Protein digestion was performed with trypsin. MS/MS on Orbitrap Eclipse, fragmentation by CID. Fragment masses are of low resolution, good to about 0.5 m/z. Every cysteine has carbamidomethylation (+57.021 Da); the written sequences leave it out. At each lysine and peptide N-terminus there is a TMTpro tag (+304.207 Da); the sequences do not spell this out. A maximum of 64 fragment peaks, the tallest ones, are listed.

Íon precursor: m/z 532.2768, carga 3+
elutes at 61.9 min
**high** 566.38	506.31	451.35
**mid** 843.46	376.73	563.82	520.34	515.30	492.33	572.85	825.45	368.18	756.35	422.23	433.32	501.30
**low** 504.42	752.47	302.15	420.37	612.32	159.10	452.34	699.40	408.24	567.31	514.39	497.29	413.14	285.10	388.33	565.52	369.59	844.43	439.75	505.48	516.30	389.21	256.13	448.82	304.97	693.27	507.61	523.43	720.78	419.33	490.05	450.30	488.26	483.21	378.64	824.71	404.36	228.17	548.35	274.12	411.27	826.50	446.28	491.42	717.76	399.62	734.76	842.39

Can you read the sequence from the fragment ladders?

At charge 3+, a precursor m/z of 532.2768 gives a neutral mass of 1593.809 Da.

Starting from water plus a proton (19.018), the y series reads from the C-terminus:
y1 451.35: +432.33 = K(+304.21)
y2 566.38: +115.03 = D
y3 752.47: +186.09 = W
The whole peptide (MH+) lies 842.35 above the last y ion, matching an unread stretch

b series, read from the N-terminus, beginning at a proton (1.007):
b2 612.32: +611.31 = possibly C(+57.02) + F, or C(+57.02) + M(+15.99), after taking off the terminal +304.21 (order not shown)
b3 699.40: +87.08 = S
b4 756.35: +56.95 = G
b5 843.46: +87.11 = S
From the last b ion to the whole peptide (MH+, less water): 733.35 = an unread stretch

So far the sequence reads [gap 611.31]SGSWDK, with masses in place of the unread parts.

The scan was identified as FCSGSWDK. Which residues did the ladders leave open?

611.31 = [+304.2071]-FC[+57.0215] (calculated 611.306)
The peptide's calculated mass is 1593.811 Da.

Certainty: 99%
Matched peaks: 159.10 (immonium W), 376.73 (y3^2), 420.37 (y4^2), 422.23 (b5^2), 433.32 (y1-H2O), 448.82 (y5^2), 451.35 (y1), 492.33 (y6^2), 506.31 (b6-H2O^2), 515.30 (b6^2), 566.38 (y2), 567.31 (y2 13C), 612.32 (b2), 699.40 (b3), 752.47 (y3), 756.35 (b4), 825.45 (b5-H2O), 826.50 (b5-H2O 13C), 843.46 (b5), 844.43 (b5 13C)